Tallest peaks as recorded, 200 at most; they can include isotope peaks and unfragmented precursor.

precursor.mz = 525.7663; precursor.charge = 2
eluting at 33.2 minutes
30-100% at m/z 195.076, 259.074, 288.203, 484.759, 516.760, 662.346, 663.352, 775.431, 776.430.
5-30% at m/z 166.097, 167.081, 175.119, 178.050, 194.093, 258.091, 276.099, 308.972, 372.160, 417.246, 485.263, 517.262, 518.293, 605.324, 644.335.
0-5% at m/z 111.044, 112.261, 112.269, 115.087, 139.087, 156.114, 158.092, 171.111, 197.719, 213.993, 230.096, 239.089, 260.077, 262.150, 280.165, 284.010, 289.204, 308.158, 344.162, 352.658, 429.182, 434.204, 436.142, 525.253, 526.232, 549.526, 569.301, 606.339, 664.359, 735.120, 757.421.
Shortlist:
* QM(ox)LGSTELR: almost certain
Mods: oxidation on M2
Monoisotopic mass: 1049.5175 Da
Share of listed intensity explained: 72%
Backbone bonds with an ion: 7 of 8
Protein's organism: Homo sapiens
Observed mass: 1049.518 Da
Ion assignments:
158.092: y1-NH3
175.119: y1
258.091: b2-H2O
259.074: b2-NH3
260.077: b2-NH3 13C
276.099: b2
288.203: y2
289.204: y2 13C
372.160: b3-NH3
417.246: y3
429.182: b4-NH3
516.760: prec-H2O²⁺
517.262: prec-H2O²⁺ 13C
518.293: y4
605.324: y5
644.335: y6-H2O
662.346: y6
663.352: y6 13C
664.359: y6 13C2
757.421: y7-H2O
775.431: y7
776.430: y7 13C

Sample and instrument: The sample originates from Homo sapiens. The protease used was trypsin. Ion dissociation was performed by HCD.